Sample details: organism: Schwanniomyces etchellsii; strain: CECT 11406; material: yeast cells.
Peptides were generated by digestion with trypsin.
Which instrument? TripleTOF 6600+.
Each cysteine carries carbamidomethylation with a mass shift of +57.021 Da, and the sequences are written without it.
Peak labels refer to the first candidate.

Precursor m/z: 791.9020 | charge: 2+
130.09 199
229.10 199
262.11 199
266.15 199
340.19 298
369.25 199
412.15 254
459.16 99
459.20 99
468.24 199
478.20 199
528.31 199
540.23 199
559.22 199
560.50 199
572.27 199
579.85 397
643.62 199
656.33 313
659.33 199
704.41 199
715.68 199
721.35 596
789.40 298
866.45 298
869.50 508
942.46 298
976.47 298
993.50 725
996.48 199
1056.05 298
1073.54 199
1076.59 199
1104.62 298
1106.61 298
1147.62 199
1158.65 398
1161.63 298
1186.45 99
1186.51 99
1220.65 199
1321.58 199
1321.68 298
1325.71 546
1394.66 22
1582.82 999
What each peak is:
993.50 y9
1106.61 y10 +I
1220.65 y11 +N
1321.68 y12 +T
262.11 b2 +NF
789.40 b7
1073.54 b10 +GLN
976.47 y9-NH3
459.20 b4-H2O
572.27 b5-H2O
942.46 b9-NH3
Possible identities:
- NFTNIQAGLNTAYR | 0.90
Mods: none
Theoretical neutral mass: 1581.7900 Da
Explained intensity: 25%
Backbone bonds with an ion: 6 of 13
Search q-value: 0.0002
Observed mass: 1581.789 Da